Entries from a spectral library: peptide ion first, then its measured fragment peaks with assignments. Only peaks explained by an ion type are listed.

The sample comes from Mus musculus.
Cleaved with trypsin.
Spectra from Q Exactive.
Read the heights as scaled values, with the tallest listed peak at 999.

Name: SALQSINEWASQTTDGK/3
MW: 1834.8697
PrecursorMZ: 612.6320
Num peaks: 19
101.071 173 imm Q
129.102 215 y(1)-H2O
130.087 107 y(1)-NH3
131.082 243 a(2)
147.113 115 y(1)
159.077 181 b(2)
159.092 999 imm W
173.129 175 internal SI-CO
201.124 197 internal SI
204.135 288 y(2)
216.098 237 internal QS
242.150 137 internal LQ
244.094 194 internal NE
272.160 119 b(3)
319.161 165 y(3)
420.209 115 y(4)
521.258 181 y(5)
736.347 182 y(7)
807.382 174 y(8)
Confidence: 0.99

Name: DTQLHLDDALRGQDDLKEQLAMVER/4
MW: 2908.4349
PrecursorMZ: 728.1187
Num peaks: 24
101.072 607 imm Q
102.055 193 imm E
110.072 999 imm H
175.119 594 y(1)
185.129 135 internal AL
189.087 242 a(2)
199.072 494 b(2)-H2O
217.082 172 b(2)
223.156 235 internal LH-CO
251.151 448 internal LH
287.135 132 y(2)-NH3
327.130 377 b(3)-H2O
345.142 274 b(3)
403.231 177 y(3)
534.271 375 y(4)
552.298 101 y(9)²⁺
595.285 162 b(5)
605.309 895 y(5)
718.392 503 y(6)
829.422 152 y(7)-NH3
846.450 300 y(7)
847.386 261 b(15)²⁺
847.895 438 b(15)²⁺ isotope
975.497 441 y(8)
Confidence: 0.99

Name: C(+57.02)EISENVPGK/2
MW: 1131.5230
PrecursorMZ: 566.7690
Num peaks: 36
102.055 41 imm E
127.087 22 internal PG-CO
129.102 164 y(1)-H2O
130.086 91 y(1)-NH3
133.043 265 a(1)
147.113 181 y(1)
155.081 43 internal PG
173.129 16 internal IS-CO
183.113 25 internal IS-H2O
186.124 122 y(2)-H2O
189.087 29 internal SE-CO
197.129 26 internal VP
199.071 176 internal SE-H2O
201.123 46 internal IS
204.134 318 y(2)
214.119 30 internal NV
217.082 75 internal SE
226.082 22 internal EN-H2O
244.093 42 internal EN
262.086 416 a(2)
272.070 53 b(2)-H2O
283.177 63 y(3)-H2O
290.081 413 b(2)
301.187 999 y(3)
313.114 22 internal SEN-H2O
331.125 183 internal SEN
375.170 25 a(3)
400.256 39 y(4)
403.165 56 b(3)
430.194 60 internal SENV
444.209 47 internal ISEN
514.298 18 y(5)
601.228 17 b(5)-H2O
715.271 22 b(6)-H2O
730.372 78 y(7)
843.457 36 y(8)
Confidence: 0.99

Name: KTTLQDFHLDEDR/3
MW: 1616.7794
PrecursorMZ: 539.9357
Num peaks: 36
101.072 288 imm Q
101.108 49 a(1)
102.056 67 imm E
110.072 999 imm H
120.081 317 imm F
157.097 71 b(3)-H2O²⁺
158.093 98 y(1)-NH3
175.108 88 internal TT-CO
175.119 697 y(1)
185.093 144 internal TT-H2O
187.144 339 internal TL-CO
203.103 169 internal TT
215.139 82 internal TL
223.156 77 internal HL-CO
227.066 75 internal DE-H2O
242.150 75 internal LQ
244.093 97 internal QD
245.077 53 internal DE
251.151 93 internal HL
257.140 56 internal FH-CO
273.120 58 y(2)-NH3
285.135 128 internal FH
290.146 279 y(2)
357.177 70 internal LQD
392.684 212 y(6)²⁺
419.189 272 y(3)
534.217 280 y(4)
578.755 77 y(9)-H2O²⁺
579.250 111 y(9)-NH3²⁺
644.302 86 y(10)²⁺
647.301 445 y(5)
784.358 251 y(6)
931.430 180 y(7)
1046.455 175 y(8)
1157.482 71 y(9)-NH3
1174.513 136 y(9)
Confidence: 0.99

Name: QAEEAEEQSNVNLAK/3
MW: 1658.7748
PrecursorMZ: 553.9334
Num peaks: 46
101.072 398 a(1)
102.056 999 imm E
129.103 225 y(1)-H2O
130.087 155 y(1)-NH3
147.113 232 y(1)
172.108 87 a(2)
173.092 108 internal AE-CO
182.093 227 b(2)-H2O
183.077 213 b(2)-NH3
186.124 73 internal NV-CO
200.103 150 b(2)
200.140 122 y(2)-H2O
201.087 261 internal AE
202.082 163 internal SN
214.119 188 internal NV
218.150 294 y(2)
228.135 126 internal NL
240.098 192 internal EQ-H2O
241.082 390 internal EE-H2O
258.108 68 internal EQ
259.093 241 internal EE
299.172 61 internal NLA
301.151 69 a(3)
311.135 213 b(3)-H2O
312.119 292 b(3)-NH3
327.203 55 internal VNL
328.162 65 internal NVN
329.146 171 b(3)
330.130 176 internal AEE
331.234 134 y(3)
415.194 50 internal SNVN
428.252 60 y(4)-NH3
440.178 193 b(4)-H2O
441.158 91 b(4)-NH3
445.278 227 y(4)
458.189 89 b(4)
511.216 161 b(5)-H2O
512.202 46 b(5)-NH3
529.226 77 b(5)
544.346 121 y(5)
640.259 116 b(6)-H2O
658.268 59 b(6)
658.389 99 y(6)
745.421 208 y(7)
769.301 39 b(7)-H2O
856.455 49 y(8)-NH3
Confidence: 0.99